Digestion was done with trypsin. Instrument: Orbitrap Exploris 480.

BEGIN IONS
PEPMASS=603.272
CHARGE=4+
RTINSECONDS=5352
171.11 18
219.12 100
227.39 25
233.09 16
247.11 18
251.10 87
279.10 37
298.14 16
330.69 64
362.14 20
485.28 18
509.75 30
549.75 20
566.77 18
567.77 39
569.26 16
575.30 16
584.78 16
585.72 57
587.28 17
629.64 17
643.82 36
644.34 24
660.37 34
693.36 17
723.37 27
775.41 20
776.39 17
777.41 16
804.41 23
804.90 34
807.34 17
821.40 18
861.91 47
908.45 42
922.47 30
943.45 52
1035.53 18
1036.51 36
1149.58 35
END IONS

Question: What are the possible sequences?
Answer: M(ox)VDYYDYSAHNIFDERVEK
Estimated probability: 0.98

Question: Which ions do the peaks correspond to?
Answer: [(219.12, "a2"), (251.10, "int. YS"), (330.69, "y5^2+"), (943.45, "y15^2+"), (861.91, "y14^2+"), (279.10, "int. DY"), (643.82, "y10^2+"), (1149.58, "y9"), (660.37, "y5"), (922.47, "y7"), (804.41, "y13^2+"), (775.41, "y6"), (362.14, "b3"), (247.11, "b2"), (587.28, "precursor-CH4SO^4+"), (233.09, "int. YS-H2O"), (575.30, "y9^2+")]

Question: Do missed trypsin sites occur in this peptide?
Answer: Missed sites: 1, after R16.

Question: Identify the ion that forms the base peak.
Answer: The signal at m/z 219.12 corresponds to a2, namely the first 2 residues (MV), charge 1+, minus CO.

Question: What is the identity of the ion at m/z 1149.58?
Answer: It is y9 at m/z 1149.58: the last 9 residues (NIFDERVEK), charge 1+.